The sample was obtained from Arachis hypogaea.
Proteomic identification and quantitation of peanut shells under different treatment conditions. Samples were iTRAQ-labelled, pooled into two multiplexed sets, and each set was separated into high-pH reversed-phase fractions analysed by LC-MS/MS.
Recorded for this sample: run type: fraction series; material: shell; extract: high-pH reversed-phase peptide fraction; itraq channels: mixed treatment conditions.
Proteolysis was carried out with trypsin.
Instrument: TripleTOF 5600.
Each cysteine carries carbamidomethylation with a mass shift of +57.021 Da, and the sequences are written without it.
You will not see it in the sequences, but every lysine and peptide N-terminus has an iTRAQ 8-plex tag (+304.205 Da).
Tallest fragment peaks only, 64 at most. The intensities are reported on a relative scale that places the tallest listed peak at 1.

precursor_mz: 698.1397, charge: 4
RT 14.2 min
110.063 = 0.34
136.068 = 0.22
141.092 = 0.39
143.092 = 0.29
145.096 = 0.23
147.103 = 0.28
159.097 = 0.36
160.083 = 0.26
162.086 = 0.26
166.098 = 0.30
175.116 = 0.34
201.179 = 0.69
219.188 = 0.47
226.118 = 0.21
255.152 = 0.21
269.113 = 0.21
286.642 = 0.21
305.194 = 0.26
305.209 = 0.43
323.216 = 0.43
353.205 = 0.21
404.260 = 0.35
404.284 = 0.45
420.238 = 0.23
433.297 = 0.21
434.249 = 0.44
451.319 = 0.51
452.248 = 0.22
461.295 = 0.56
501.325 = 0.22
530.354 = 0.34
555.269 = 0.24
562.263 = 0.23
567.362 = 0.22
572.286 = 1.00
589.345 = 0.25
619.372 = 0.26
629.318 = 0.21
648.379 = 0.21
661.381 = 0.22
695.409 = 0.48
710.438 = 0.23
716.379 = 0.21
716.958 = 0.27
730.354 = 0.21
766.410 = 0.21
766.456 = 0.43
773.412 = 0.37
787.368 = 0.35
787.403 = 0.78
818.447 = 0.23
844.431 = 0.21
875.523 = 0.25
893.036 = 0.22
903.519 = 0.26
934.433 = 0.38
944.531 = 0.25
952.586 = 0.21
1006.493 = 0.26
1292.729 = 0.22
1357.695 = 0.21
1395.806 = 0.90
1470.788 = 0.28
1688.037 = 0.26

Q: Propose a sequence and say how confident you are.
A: {"VYQAHPKPVGVAFGGTPGNER": "confident"}

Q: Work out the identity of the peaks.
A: y1 +R = 175.12, y5 = 572.29, y5 2+ = 286.64, y7 +GT = 730.35, y8 +G = 787.37, y9 +F = 934.43, y14 = 1357.70, b1 +V = 404.28, b3 +YQ = 695.41, b5 2+ +AH = 452.25, b11 2+ = 893.04, b12 3+ +A = 619.37